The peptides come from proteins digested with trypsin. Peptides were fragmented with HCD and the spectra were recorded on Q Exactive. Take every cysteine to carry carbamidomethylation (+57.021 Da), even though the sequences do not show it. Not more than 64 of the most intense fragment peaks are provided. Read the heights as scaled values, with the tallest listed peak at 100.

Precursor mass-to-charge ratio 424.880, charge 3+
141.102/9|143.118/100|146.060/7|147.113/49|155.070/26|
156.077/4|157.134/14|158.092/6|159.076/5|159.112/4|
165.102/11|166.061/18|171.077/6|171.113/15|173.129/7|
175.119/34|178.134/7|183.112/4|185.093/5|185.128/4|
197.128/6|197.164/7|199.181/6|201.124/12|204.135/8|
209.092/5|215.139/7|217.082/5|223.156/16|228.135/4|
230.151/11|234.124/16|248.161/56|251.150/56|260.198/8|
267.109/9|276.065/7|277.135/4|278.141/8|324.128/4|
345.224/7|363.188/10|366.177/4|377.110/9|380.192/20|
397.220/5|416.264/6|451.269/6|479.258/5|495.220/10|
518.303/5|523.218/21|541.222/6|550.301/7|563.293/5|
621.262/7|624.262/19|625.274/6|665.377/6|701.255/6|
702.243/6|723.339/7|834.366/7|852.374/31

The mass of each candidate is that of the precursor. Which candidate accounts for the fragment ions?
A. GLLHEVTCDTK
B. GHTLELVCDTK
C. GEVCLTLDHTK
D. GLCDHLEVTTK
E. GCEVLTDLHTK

A, i.e. GLLHEVTCDTK. Series b and y, matched ions: 10 for A, 4 for B, 2 for C, 3 for D and 2 for E.

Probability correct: 99%
Annotated peaks: a2 = 143.12; y1 = 147.11; b2 = 171.11; int VT-CO = 173.13; int VT-H2O = 183.11; int VT = 201.12; int DT = 217.08; int LH-CO = 223.16; y2-H2O = 230.15; y2 = 248.16; int LH = 251.15; int HE = 267.11; int CD = 276.07; y3 = 363.19; int HEV = 366.18; int TCD = 377.11; int LHE = 380.19; int LHEV = 479.26; y8^2+ = 495.22; y4 = 523.22; b5 = 550.30; y5 = 624.26; y6 = 723.34; y7-H2O = 834.37; y7 = 852.37